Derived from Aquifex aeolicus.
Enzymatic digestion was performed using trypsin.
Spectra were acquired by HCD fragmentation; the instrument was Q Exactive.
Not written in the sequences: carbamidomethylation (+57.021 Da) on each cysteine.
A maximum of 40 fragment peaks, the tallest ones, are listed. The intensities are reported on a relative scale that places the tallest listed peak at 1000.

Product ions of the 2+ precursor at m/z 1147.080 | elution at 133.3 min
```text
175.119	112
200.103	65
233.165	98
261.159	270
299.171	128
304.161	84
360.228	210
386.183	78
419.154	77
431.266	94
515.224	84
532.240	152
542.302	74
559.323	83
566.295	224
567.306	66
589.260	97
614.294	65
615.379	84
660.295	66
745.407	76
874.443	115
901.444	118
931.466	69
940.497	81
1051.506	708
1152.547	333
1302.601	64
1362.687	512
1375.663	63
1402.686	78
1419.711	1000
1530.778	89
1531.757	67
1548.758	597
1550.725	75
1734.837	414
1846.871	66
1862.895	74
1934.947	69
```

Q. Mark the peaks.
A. 175.119 [y_1]; 304.161 [y_2]; 566.295 [y_4]; 1051.506 [y_9]; 1152.547 [y_10]; 1362.687 [y_12]; 1419.711 [y_13]; 1548.758 [y_14]; 1734.837 [y_15]; 1862.895 [y_16]; 261.159 [b_2]; 360.228 [b_3]; 431.266 [b_4]; 559.323 [b_5]; 745.407 [b_6]; 874.443 [b_7]; 931.466 [b_8]; 1402.686 [y_13-17]; 542.302 [b_5-17]; 233.165 [a_2]; 200.103 [internal AQ]; 299.171 [internal VAQ]; 386.183 [internal AQW]; 515.224 [internal AQWE]

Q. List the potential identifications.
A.
1. IFVAQWEGPITPTTADYVER (confidence 0.99)

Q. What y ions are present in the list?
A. y1, y2, y4, y9, y10, y12, y13, y14, y15 and y16.

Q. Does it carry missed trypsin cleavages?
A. Zero.